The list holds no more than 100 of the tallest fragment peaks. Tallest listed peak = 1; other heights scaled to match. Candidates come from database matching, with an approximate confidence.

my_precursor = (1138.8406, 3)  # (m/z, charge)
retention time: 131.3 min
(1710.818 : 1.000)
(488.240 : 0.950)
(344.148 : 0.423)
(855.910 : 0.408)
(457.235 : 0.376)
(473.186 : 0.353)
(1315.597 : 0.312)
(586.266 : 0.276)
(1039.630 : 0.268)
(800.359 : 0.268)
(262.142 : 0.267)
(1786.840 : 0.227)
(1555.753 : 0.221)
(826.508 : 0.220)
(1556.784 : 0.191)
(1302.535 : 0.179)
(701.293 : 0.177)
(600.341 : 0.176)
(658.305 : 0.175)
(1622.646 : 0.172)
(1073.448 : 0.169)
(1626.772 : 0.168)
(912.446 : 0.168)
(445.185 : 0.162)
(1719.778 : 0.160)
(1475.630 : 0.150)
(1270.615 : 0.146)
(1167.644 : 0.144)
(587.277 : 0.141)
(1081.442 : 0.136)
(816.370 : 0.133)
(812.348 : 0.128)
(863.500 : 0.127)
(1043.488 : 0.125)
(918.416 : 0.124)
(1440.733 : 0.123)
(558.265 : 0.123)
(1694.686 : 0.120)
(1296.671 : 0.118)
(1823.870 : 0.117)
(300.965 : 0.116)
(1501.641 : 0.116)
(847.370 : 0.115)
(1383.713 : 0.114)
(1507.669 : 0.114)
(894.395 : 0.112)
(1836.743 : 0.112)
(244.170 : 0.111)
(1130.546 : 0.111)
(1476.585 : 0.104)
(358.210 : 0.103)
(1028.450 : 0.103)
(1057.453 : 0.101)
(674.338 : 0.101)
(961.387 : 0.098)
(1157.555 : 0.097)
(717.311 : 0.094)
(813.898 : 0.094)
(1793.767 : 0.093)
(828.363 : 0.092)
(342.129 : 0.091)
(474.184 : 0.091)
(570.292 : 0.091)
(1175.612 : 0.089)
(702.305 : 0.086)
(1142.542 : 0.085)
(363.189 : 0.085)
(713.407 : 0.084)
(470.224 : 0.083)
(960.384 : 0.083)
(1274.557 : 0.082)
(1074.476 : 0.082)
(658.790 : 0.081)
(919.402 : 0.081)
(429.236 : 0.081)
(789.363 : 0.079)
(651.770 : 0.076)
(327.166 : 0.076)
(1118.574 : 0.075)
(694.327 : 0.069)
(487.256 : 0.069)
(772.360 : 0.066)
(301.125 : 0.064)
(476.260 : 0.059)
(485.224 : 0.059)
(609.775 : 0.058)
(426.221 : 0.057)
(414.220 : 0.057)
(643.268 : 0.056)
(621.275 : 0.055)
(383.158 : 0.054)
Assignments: 262.142: y2, 445.185: a4, 470.224: y4-H2O, 473.186: b4, 488.240: y4, 570.292: y5-NH3, 586.266: b5, 609.775: y10++, 643.268: b11-NH3++, 651.770: b11++, 658.305: y11++, 674.338: y6, 701.293: b6, 789.363: y7, 800.359: b7, 847.370: b14++, 918.416: y8, 960.384: b8, 961.387: b8 isotope, 1274.557: a11, 1302.535: b11, 1315.597: y11, 1475.630: y12, 1836.743: y15
ID: GDYHIDVC[Carbamidomethyl]INDYLDVFC[Carbamidomethyl]PHYEDSVPEDK 99%
Molecular formula: C150H212N36O52S2; Precursor mass error: +14.8 ppm; Explained intensity: 32%; Bond coverage: 16 of 27; Organism: Homo sapiens

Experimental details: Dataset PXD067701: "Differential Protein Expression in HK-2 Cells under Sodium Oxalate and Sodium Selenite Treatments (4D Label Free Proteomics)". Organism: Homo sapiens. The proteins were cleaved with trypsin. Mass spectrometer Q Exactive, fragmentation HCD.